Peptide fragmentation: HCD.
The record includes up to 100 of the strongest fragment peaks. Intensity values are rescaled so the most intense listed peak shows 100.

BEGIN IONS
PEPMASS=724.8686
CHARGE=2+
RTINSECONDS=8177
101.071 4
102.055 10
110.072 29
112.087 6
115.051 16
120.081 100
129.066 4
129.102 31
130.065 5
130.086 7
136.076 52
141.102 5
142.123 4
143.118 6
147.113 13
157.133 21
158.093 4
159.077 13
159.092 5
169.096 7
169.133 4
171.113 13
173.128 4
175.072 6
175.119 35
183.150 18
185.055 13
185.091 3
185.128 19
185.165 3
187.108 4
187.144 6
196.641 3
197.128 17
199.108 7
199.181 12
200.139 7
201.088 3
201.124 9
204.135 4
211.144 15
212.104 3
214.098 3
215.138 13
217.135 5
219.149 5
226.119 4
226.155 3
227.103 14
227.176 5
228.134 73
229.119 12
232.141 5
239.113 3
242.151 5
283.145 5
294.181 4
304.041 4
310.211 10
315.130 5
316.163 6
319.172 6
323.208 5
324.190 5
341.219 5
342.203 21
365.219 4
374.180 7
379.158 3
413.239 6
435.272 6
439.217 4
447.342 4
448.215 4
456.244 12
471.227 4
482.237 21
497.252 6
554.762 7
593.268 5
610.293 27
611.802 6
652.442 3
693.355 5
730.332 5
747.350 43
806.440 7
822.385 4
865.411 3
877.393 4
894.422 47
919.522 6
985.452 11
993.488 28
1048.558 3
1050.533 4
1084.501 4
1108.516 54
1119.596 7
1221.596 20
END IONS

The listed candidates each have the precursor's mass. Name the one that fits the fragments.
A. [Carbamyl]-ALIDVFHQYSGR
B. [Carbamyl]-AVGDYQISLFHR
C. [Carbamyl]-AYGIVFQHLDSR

A = [Carbamyl]-ALIDVFHQYSGR.

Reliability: 0.99
Annotated peaks: immonium F 120.081, b(2) 228.134, y(9) 1108.516, immonium Y 136.076, y(7) 894.422, y(6) 747.350, y(1) 175.119, immonium H 110.072, y(8) 993.488, y(5) 610.293, LID internal 342.203, y(4) 482.237, y(10) 1221.596, b(1) 115.051, LI-CO internal 199.181, b(4) 456.244, ID internal 229.119, ID-CO internal 201.124, y(6) 2+ 374.180, y(9) 2+ 554.762, a(2) 200.139, y(3) 319.172, y(8) 2+ 497.252, immonium R-NH3 112.087, y(2) 232.141, y(6)-NH3 730.332, b(3) 341.219, LI internal 227.176, b(3)-H2O 323.208, y(5)-NH3 593.268, y(7)-NH3 877.393, y(1)-NH3 158.093, immonium Q 101.071, QYS internal 379.158